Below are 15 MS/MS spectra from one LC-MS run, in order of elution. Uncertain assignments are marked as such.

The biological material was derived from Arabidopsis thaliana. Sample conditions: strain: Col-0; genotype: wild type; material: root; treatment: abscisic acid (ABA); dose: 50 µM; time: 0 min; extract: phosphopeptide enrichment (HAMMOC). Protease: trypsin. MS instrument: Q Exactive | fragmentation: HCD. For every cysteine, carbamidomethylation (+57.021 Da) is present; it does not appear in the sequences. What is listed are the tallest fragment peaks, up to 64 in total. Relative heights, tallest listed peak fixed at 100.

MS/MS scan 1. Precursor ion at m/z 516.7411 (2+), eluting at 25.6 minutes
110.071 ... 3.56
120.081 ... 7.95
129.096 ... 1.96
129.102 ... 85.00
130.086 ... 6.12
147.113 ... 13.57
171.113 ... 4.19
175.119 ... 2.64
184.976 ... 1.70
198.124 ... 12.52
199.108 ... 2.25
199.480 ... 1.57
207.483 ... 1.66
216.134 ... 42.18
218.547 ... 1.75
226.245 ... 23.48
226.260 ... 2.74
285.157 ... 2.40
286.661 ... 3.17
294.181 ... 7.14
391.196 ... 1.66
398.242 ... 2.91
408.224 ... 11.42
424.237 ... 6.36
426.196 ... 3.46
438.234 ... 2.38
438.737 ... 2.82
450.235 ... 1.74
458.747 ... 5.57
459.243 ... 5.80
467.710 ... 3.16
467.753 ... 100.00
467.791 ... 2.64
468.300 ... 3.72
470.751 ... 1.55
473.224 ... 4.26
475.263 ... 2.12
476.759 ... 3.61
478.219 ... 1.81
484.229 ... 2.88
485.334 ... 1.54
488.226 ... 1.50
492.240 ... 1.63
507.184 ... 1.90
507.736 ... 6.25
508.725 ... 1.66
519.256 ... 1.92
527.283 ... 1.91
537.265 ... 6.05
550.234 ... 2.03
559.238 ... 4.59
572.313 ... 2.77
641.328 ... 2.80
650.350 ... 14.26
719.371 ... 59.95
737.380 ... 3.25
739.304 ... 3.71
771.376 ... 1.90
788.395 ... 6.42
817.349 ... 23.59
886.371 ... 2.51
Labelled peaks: 147.113 -> y1 +K; 294.181 -> y2 +F; 408.224 -> y3 +N; 537.265 -> y4 +E; 650.350 -> y5 +L; 817.349 -> y6 +S(ph); 473.224 -> y7++ +K; 216.134 -> b2 +SK; 739.304 -> b6; 886.371 -> b7 +F; 129.102 -> y1-H2O; 130.086 -> y1-NH3; 391.196 -> y3-NH3; 519.256 -> y4-H2O; 719.371 -> y6-H3PO4; 424.237 -> y7-H3PO4++; 198.124 -> b2-H2O; 199.108 -> b2-NH3; 285.157 -> b3-H3PO4; 398.242 -> b4-H3PO4; 527.283 -> b5-H3PO4; 641.328 -> b6-H3PO4; 788.395 -> b7-H3PO4; 467.753 -> precursor-H3PO4++; 507.736 -> precursor-H2O++; 120.081 -> imm. F
Putative IDs:
1) SKS(ph)LENFK (confidence 0.99)

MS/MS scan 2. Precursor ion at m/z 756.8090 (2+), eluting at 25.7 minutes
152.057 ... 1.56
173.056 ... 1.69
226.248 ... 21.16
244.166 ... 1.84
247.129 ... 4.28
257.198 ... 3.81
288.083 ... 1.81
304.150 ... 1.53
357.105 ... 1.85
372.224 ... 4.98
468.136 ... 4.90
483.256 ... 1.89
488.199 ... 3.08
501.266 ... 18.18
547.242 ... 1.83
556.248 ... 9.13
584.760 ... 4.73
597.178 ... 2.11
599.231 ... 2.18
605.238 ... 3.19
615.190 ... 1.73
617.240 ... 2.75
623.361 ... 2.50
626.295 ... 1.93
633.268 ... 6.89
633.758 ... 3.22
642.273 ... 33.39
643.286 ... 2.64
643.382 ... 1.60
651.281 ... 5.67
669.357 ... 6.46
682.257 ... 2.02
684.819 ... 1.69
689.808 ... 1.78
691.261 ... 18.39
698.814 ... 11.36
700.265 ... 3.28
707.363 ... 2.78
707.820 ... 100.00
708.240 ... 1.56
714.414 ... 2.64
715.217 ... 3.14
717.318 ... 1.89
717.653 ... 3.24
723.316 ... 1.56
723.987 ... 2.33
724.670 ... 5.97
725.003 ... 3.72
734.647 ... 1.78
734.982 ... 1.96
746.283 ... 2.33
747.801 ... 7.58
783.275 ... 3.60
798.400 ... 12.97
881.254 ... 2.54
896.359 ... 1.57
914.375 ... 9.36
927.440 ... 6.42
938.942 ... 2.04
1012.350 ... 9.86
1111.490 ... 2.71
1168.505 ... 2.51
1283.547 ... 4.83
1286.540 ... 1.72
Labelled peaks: no ion series assigned
Putative IDs: unidentified

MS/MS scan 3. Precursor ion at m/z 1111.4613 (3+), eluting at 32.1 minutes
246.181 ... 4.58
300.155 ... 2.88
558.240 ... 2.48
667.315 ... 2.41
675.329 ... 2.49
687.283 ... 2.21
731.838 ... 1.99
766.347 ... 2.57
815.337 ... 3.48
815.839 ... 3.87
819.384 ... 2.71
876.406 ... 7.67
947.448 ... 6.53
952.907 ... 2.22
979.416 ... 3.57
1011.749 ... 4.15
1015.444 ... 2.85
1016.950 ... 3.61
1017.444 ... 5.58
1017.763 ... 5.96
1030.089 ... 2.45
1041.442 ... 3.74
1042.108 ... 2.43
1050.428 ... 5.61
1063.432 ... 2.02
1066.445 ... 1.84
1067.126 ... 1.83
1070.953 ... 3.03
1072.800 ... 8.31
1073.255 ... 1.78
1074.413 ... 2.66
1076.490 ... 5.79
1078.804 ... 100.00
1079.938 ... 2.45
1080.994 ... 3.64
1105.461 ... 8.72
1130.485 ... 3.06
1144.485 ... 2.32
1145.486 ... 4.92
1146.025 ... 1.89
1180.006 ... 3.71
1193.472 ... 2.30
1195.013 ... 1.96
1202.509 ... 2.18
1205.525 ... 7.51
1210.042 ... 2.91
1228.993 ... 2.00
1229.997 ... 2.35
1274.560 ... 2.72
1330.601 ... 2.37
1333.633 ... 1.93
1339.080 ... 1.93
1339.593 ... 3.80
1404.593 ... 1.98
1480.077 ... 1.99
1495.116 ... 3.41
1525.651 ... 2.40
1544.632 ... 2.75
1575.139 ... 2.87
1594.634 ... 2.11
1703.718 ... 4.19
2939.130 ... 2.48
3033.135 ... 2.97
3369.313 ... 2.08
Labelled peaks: no ion series assigned
Putative IDs: unassigned

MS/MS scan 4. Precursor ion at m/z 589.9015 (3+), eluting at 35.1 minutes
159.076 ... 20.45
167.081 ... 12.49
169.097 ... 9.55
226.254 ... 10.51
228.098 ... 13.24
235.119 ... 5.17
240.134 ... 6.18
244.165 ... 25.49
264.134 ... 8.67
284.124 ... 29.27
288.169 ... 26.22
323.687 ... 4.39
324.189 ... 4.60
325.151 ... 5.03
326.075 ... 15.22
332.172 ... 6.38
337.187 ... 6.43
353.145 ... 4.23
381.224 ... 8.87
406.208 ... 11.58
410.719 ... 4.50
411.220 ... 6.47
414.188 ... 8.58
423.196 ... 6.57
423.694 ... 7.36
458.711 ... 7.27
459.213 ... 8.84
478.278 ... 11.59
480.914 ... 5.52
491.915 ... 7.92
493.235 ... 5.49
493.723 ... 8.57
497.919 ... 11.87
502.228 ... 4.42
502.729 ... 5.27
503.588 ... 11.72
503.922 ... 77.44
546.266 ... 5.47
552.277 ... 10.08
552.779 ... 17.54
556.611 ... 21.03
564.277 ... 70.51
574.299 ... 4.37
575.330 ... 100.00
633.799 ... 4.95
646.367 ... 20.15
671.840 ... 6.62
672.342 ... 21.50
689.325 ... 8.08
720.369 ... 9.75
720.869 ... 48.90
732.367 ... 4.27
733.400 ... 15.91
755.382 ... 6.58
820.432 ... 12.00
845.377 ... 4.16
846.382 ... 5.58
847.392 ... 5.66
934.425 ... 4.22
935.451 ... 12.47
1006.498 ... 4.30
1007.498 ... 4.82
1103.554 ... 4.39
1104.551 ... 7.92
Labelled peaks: no ion series assigned
Putative IDs: unknown

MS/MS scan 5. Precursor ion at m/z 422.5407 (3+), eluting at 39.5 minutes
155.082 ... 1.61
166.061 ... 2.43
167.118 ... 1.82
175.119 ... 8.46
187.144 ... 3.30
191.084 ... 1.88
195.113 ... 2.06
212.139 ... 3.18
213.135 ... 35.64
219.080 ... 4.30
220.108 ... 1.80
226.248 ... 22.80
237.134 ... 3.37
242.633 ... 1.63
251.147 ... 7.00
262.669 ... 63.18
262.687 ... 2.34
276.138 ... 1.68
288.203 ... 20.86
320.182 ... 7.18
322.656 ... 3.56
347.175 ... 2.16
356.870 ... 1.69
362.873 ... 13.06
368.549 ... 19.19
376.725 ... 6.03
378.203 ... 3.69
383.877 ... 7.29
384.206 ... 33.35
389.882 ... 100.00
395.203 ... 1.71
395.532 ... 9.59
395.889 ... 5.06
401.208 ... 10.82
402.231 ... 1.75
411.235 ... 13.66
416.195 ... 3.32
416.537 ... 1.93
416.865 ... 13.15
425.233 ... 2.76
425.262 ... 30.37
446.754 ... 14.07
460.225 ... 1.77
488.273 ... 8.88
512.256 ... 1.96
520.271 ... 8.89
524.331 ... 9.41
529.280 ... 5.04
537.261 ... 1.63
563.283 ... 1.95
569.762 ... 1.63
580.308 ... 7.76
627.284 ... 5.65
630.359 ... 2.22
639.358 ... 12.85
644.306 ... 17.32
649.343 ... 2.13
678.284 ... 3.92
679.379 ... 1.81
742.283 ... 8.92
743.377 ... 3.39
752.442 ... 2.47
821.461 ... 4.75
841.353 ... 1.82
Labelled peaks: no ion series assigned
Putative IDs: none found

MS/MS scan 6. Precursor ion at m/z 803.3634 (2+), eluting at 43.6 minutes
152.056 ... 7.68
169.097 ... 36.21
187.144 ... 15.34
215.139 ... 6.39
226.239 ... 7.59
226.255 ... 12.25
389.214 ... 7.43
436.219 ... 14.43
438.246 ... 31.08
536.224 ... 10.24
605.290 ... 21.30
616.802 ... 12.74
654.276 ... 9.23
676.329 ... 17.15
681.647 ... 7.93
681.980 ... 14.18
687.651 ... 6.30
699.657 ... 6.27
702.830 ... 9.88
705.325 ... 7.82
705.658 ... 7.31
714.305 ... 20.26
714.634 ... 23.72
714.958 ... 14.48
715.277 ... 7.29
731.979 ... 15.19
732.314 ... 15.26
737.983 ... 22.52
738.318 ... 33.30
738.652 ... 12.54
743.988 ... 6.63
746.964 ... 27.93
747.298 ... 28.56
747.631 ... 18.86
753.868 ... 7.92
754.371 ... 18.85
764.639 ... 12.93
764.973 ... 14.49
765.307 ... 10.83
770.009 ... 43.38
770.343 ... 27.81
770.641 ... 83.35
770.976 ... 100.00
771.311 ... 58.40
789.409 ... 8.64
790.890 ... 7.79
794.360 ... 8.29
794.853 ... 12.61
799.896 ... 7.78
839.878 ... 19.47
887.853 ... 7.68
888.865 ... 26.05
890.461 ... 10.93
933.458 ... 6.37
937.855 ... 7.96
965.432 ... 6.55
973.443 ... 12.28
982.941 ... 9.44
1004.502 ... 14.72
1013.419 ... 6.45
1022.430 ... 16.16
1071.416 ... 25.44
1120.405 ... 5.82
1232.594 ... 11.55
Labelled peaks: no ion series assigned
Putative IDs: no confident match

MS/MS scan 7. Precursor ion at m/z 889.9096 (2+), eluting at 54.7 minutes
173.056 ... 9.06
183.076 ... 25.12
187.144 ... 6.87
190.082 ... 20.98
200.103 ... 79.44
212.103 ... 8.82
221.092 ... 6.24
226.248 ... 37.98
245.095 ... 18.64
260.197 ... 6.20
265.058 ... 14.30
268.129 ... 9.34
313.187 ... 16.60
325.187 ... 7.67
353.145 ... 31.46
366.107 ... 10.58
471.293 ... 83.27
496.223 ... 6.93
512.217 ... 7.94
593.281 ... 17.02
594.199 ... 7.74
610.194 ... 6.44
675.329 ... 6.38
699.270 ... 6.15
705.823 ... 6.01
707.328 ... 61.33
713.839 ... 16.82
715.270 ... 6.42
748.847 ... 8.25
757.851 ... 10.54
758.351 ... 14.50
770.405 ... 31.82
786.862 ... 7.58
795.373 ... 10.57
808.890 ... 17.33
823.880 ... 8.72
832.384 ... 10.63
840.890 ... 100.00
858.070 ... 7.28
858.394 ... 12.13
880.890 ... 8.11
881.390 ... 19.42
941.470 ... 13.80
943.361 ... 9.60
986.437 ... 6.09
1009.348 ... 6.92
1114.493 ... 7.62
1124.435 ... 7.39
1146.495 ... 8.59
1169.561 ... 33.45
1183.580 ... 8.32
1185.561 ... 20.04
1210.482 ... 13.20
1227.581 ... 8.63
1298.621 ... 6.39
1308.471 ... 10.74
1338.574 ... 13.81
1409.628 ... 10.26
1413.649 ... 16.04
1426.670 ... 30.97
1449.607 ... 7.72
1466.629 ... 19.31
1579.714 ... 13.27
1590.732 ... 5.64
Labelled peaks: 1466.629 -> y12; 1579.714 -> y13 +L; 200.103 -> b3 +AGA; 313.187 -> b4 +L; 1449.607 -> y12-NH3; 881.390 -> precursor-NH3++
Putative IDs:
1) AGALGDSVS(ph)ITREKS(ph)K (confidence 0.25)
2) AGALGDS(ph)VSITREKS(ph)K (confidence 0.20)
Same sequence; the site is what is uncertain.

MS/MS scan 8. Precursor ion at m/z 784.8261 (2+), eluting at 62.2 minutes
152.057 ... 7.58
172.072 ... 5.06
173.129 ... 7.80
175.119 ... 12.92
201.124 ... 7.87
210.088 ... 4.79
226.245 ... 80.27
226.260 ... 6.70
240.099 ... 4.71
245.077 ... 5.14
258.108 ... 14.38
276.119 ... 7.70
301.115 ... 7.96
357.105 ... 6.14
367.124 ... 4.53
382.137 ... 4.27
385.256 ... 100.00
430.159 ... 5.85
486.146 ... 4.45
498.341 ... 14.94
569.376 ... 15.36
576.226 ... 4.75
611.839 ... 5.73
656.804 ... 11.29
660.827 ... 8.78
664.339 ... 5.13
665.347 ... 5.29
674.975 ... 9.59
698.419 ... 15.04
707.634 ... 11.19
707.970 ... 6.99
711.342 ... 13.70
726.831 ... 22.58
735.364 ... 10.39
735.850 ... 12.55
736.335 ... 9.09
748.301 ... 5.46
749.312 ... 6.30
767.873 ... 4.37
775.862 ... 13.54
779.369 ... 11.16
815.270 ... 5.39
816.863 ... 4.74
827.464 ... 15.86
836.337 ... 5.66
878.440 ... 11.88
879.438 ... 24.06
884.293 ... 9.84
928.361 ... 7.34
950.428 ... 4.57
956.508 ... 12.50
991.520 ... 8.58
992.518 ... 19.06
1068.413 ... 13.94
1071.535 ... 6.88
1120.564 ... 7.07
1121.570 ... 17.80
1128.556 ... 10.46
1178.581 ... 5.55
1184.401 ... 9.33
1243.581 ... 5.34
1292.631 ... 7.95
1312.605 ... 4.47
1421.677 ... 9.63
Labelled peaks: no ion series assigned
Putative IDs: not identified

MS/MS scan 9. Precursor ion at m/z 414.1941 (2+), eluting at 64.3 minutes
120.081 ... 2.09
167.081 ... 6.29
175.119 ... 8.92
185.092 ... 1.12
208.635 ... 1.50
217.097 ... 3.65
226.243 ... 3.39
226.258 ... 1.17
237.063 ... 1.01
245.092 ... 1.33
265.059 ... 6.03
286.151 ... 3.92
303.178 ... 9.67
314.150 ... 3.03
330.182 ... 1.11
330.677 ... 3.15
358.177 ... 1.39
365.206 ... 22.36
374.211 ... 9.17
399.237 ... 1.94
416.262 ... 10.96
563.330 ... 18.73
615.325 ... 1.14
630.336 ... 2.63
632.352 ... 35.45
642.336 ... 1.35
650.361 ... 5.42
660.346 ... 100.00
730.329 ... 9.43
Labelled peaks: 175.119 -> y1 +R; 303.178 -> y3 +AG; 416.262 -> y4 +L; 208.635 -> y4++; 286.151 -> y3-NH3; 399.237 -> y4-NH3; 217.097 -> b2-H3PO4; 314.150 -> b3-H3PO4; 365.206 -> precursor-H3PO4++; 120.081 -> imm. F
Putative IDs:
1) FS(ph)PLAGR (confidence 0.85)

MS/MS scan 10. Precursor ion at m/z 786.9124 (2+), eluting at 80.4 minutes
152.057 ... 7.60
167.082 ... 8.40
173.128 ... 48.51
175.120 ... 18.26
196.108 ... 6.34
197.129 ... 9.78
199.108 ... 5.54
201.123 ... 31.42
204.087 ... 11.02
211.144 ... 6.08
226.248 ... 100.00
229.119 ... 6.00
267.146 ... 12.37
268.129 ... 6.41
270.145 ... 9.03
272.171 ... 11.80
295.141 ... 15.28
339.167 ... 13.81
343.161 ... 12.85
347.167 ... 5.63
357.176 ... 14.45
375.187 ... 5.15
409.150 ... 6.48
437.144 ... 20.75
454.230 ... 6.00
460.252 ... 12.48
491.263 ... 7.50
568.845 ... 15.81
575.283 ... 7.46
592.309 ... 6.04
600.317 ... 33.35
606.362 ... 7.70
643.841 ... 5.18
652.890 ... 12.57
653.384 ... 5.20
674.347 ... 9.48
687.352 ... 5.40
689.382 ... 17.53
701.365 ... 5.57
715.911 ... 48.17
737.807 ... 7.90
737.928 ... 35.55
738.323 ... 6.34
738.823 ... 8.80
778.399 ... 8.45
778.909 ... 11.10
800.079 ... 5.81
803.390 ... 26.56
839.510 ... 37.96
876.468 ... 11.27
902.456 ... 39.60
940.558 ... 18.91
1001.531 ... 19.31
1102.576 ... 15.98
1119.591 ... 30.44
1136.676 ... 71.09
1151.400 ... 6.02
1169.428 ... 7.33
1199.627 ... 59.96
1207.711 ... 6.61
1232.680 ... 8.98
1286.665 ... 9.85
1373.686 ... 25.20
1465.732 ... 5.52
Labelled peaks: 175.120 -> y1 +R; 839.510 -> y7; 940.558 -> y8 +T; 1136.676 -> y10 +PV; 568.845 -> y10++; 1207.711 -> y11 +A; 652.890 -> y12++ +P; 437.144 -> b4; 268.129 -> b3-H3PO4; 339.167 -> b4-H3PO4; 409.150 -> a4; 737.928 -> precursor-H3PO4++; 778.399 -> precursor-NH3++
Putative IDs:
1) TS(ph)PAPVTPVILNQR (confidence 0.80)
2) T(ph)SPAPVTPVILNQR (confidence 0.10)
Same sequence; the site is what is uncertain.

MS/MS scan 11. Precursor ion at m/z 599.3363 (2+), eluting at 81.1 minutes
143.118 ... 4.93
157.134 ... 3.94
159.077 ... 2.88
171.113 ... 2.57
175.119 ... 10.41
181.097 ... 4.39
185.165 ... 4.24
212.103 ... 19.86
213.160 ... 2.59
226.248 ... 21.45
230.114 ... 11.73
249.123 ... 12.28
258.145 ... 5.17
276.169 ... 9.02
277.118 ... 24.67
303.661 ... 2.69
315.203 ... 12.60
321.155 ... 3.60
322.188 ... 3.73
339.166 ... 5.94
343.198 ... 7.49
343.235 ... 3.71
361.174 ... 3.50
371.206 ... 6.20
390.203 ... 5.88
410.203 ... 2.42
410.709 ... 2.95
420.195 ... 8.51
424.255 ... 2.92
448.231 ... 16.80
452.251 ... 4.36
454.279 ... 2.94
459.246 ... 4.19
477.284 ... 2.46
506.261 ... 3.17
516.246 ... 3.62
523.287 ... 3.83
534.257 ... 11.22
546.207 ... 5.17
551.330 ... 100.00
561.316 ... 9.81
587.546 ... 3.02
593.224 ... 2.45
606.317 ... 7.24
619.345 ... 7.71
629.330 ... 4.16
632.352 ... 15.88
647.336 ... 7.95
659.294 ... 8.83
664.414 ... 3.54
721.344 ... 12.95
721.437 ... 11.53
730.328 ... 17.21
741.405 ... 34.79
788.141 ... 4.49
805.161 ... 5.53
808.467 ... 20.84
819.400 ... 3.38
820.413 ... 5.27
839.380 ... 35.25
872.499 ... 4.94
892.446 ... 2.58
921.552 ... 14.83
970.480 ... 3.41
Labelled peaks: 175.119 -> y1 +R; 276.169 -> y2 +T; 808.467 -> y6; 921.552 -> y7 +I; 277.118 -> b2 +FE; 390.203 -> b3 +I; 249.123 -> a2
Putative IDs:
1) FEIQLYKTR (confidence 0.35)

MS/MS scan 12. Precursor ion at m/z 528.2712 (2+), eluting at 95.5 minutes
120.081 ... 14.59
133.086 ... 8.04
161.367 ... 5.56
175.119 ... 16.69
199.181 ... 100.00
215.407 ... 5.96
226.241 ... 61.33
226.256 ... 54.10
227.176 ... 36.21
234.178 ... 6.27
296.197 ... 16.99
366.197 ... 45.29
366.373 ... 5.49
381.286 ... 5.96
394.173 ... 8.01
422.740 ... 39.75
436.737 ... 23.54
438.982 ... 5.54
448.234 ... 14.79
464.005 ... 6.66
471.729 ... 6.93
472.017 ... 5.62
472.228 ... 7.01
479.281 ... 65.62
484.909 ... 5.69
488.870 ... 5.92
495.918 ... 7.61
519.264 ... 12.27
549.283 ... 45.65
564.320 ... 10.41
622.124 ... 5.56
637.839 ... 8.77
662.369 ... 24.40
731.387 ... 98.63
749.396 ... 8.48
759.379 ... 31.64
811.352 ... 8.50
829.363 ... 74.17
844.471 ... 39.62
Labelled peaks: 175.119 -> y1 +R; 448.234 -> y3 +CI; 549.283 -> y4 +T; 662.369 -> y5 +L; 829.363 -> y6 +S(ph); 471.729 -> y7++ +L; 227.176 -> b2 +LL; 394.173 -> b3 +S(ph); 731.387 -> y6-H3PO4; 811.352 -> y6-H2O; 366.197 -> y6-H3PO4++; 844.471 -> y7-H3PO4; 422.740 -> y7-H3PO4++; 296.197 -> b3-H3PO4; 199.181 -> a2; 479.281 -> precursor-H3PO4++; 519.264 -> precursor-H2O++; 472.228 -> y7++ isotope
Putative IDs:
1) LLS(ph)LTCIR (confidence 0.98)

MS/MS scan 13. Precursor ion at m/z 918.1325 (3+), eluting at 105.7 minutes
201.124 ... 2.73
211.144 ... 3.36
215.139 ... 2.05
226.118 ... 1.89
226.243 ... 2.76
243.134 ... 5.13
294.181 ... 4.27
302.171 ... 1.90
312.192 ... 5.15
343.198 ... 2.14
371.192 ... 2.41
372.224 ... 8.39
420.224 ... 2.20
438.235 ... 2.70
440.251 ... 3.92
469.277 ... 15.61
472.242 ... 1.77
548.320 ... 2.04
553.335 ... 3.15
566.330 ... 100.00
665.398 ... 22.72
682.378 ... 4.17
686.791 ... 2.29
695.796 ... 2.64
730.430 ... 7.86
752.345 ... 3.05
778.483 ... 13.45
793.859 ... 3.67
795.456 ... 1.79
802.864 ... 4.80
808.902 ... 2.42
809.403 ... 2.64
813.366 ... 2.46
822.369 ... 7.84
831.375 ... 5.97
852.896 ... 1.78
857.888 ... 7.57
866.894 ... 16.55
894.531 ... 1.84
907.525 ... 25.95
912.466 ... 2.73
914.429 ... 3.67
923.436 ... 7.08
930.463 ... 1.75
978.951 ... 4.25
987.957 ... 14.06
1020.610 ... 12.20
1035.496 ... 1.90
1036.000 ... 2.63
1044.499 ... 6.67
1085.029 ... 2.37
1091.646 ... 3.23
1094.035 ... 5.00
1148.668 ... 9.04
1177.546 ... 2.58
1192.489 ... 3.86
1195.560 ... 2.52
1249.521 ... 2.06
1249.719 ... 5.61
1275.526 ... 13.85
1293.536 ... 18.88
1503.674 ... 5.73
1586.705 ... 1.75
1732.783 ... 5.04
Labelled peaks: no ion series assigned
Putative IDs: unassigned

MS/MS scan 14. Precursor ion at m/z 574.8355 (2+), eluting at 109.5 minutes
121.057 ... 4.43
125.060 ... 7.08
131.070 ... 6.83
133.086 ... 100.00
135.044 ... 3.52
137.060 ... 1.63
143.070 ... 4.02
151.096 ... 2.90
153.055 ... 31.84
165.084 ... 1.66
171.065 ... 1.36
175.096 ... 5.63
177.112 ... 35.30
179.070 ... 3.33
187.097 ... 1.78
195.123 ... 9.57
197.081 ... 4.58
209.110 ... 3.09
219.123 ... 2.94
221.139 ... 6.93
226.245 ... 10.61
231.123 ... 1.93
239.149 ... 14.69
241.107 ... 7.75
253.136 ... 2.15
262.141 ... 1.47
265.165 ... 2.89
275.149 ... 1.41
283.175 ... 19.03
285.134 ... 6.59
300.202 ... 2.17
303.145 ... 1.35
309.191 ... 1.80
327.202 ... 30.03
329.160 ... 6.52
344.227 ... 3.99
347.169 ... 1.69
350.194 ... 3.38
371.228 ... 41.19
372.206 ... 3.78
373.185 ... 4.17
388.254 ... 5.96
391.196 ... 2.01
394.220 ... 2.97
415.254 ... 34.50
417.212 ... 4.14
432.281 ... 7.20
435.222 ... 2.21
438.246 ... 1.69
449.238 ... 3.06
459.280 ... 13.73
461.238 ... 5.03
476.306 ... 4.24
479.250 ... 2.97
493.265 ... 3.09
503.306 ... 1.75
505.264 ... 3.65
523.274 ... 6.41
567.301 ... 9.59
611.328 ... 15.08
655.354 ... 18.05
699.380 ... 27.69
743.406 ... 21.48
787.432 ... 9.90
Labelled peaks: no ion series assigned
Putative IDs: unidentified

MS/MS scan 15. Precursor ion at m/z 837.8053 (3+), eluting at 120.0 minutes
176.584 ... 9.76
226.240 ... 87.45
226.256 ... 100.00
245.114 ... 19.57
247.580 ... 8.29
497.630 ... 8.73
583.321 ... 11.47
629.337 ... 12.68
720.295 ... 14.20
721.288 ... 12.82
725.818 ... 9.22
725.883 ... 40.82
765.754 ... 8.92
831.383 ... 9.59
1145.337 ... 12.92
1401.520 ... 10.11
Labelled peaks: no ion series assigned
Putative IDs: unassigned